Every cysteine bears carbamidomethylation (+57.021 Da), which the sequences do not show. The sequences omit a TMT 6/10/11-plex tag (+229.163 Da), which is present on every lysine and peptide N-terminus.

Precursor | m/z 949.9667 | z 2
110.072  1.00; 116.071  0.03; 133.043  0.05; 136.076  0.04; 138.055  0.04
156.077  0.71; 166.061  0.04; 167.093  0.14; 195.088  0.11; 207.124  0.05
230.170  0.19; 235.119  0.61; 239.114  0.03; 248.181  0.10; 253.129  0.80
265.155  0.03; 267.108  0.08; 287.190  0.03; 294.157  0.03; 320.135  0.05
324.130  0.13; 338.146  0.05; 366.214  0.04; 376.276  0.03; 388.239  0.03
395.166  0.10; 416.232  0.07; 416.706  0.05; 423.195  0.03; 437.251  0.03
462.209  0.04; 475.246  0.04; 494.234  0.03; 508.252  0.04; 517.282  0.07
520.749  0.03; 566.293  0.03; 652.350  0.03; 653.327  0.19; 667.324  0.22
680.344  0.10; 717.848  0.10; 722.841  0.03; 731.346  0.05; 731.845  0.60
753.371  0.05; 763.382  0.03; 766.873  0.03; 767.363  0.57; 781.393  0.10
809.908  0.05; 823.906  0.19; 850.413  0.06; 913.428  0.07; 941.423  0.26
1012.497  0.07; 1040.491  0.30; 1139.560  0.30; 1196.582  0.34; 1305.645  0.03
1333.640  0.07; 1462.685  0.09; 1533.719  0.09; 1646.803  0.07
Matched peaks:
* 156.077 = y1 +H
* 253.129 = y2 +P
* 366.214 = y3 +L
* 437.251 = y4 +A
* 566.293 = y5 +E
* 287.190 = b1 +G
* 416.232 = b2 +E
* 517.282 = b3 +T
* 680.344 = b4 +Y
* 781.393 = b5 +T
* 941.423 = b6 +C
* 1040.491 = b7 +V
* 1139.560 = b8 +V
* 1196.582 = b9 +G
* 1333.640 = b10 +H
* 667.324 = b10++
* 1462.685 = b11 +E
* 731.845 = b11++
* 1533.719 = b12 +A
* 767.363 = b12++
* 1646.803 = b13 +L
* 823.906 = b13++
* 235.119 = y2-H2O
* 763.382 = b5-H2O
* 722.841 = b11-H2O++
* 388.239 = a2
* 652.350 = a4
* 913.428 = a6
* 1012.497 = a7
* 1305.645 = a10
* 167.093 = internal GH-CO
* 195.088 = internal GH
* 239.114 = internal HE-CO
* 267.108 = internal HE
* 294.157 = internal VGH
* 320.135 = internal HEA-H2O
* 324.130 = internal GHE
* 338.146 = internal HEA
* 395.166 = internal GHEA
* 423.195 = internal VGHE
* 110.072 = imm(H)
* 133.043 = imm(C(cam))
* 136.076 = imm(Y)
* 230.170 = intact tag
Match: GETYTCVVGHEALPH
Estimated probability: 0.99
Alternatives: none
PTMs: only the fixed ones
Elemental formula: C80[13C]4H128N21[15N]O26S
Calculated mass: 1897.9195 Da
Precursor mass error: -0.4 ppm
Matched intensity: 88%
Bond coverage: 14 of 14
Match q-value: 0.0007
Neutral mass: 1897.919 Da
Specificity: one end was not made by the enzyme
Residues the ladder does not order: none

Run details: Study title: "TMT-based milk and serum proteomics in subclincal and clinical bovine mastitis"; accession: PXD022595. Material from Bos taurus was analysed. Protein cleavage by trypsin. Data acquired on Q Exactive.